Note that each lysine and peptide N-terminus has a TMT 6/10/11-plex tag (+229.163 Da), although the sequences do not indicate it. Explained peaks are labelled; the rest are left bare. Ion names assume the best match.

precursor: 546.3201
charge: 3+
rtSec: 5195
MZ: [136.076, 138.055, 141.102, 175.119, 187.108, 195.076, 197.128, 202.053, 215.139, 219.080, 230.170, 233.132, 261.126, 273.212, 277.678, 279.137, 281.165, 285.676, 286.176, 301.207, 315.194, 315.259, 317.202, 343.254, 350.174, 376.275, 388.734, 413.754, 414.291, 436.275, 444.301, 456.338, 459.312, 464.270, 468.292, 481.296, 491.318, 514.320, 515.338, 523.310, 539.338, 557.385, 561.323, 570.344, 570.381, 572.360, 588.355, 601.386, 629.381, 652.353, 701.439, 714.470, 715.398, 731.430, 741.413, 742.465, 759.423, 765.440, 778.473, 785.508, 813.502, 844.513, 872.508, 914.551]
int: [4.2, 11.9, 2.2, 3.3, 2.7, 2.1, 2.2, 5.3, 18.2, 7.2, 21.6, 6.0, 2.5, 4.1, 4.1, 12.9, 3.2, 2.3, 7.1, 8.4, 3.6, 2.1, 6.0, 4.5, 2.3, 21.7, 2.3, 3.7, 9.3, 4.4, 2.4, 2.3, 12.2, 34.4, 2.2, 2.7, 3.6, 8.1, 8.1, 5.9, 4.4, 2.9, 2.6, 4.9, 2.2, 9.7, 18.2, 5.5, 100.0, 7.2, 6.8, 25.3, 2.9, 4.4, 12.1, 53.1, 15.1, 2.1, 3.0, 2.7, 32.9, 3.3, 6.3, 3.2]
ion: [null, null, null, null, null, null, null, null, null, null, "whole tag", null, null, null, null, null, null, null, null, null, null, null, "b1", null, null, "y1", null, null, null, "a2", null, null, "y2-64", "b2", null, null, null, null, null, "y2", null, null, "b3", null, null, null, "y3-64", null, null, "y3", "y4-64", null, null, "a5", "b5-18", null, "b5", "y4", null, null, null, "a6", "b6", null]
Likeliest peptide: SFPPTLIEM[Oxidation]K
Reliability: near certain, 99%
Mass error: +4.5 ppm
Intensity explained: 30%
Backbone bonds with an ion: 8 of 9
Protein: Short stop, isoform H (shot, A1Z9J3)
Residues: 369-378
Taxon: Drosophila melanogaster
Residues whose order the peaks leave open: P4-T5

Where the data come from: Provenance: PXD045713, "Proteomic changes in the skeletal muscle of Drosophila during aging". The material is from Drosophila melanogaster. The proteins had been digested by trypsin. Fragmentation was carried out by HCD, with Orbitrap Fusion as the instrument.